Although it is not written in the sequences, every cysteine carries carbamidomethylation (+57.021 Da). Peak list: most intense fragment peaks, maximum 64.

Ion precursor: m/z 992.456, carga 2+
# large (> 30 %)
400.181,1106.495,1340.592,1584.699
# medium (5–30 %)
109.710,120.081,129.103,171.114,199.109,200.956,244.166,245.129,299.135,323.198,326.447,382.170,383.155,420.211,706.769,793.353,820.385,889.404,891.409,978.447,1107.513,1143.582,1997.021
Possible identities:
1. TPSNPFSFGASAGNASASGEK, 0.90
PTMs: none; Elemental formula: C84H126N24O32; Theoretical neutral mass: 1982.8970 Da; Share of listed intensity explained: 75%; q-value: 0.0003; Source protein: Uncharacterized protein (Tb03.3K10.170, Q57V68); Stretches of unproven order: T1-P2, S3-N4, P5-F6, S7-F8, G9-A10, G13-A17, S18-K21
What each peak is: 120.081: imm(F) | 129.103: y1-18 | 171.114: a2 | 199.109: b2 | 245.129: PF internal | 299.135: PSN internal | 382.170: b4-18 | 383.155: b4-17 | 400.181: b4 | 420.211: y4 | 820.385: y9 | 891.409: y10 | 978.447: y11 | 1106.495: y13 | 1340.592: y15 | 1584.699: y17

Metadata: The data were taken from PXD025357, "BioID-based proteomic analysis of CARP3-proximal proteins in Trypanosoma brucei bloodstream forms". Derived from Trypanosoma brucei. Experimental condition: material: cells; time: bloodstream form. Enzyme used for proteolysis: trypsin. Measurements were performed with Q Exactive as the instrument. Fragment m/z values are singly charged equivalents where a charge could be assigned, and as recorded otherwise.